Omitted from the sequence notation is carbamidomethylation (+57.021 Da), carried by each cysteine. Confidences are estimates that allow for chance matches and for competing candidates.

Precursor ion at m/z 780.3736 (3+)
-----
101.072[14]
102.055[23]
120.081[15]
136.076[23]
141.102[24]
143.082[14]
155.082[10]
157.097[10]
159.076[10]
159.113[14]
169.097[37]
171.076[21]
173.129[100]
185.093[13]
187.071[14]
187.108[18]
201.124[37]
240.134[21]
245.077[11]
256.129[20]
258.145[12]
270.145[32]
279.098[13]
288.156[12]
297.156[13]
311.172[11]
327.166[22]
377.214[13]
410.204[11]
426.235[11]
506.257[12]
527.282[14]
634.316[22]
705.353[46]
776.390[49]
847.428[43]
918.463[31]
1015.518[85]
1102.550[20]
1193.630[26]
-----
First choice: TVSVSAVYDEGESPAAAAQETTR
Certainty: near certain
Competing matches: none found
PTMs: none
Molecular formula: C97H155N27O40
Theoretical neutral mass: 2338.0925 Da
Matched intensity: 89%
Backbone bonds with an ion: 11 of 22
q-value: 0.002
Neutral mass: 2338.099 Da
Fragment assignments: imm(Q) 101.072, imm(E) 102.055, imm(Y) 136.076, int(PA-CO) 141.102, int(AA) 143.082, int(SP-CO) 157.097, int(SA) 159.076, int(VS-CO) 159.113, int(PA) 169.097, a2 173.129, int(SP) 185.093, int(EG) 187.071, int(VS) 187.108, b2 201.124, int(PAA) 240.134, int(DE) 245.077, int(SPA) 256.129, int(VSA) 258.145, b3-H2O 270.145, int(YD) 279.098, b3 288.156, int(PAAA) 311.172, int(SPAA) 327.166, y3 377.214, y4 506.257, b6-H2O 527.282, y5 634.316, y6 705.353, y7 776.390, y8 847.428, y9 918.463, y10 1015.518, y11 1102.550

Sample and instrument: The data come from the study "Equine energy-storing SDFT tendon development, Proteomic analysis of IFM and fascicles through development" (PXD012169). Source organism: Equus caballus. Sample conditions: material: superficial digital flexor tendon fascicles; time: foetus (6-9 months gestation). Protease used: trypsin. Data were collected on Q Exactive.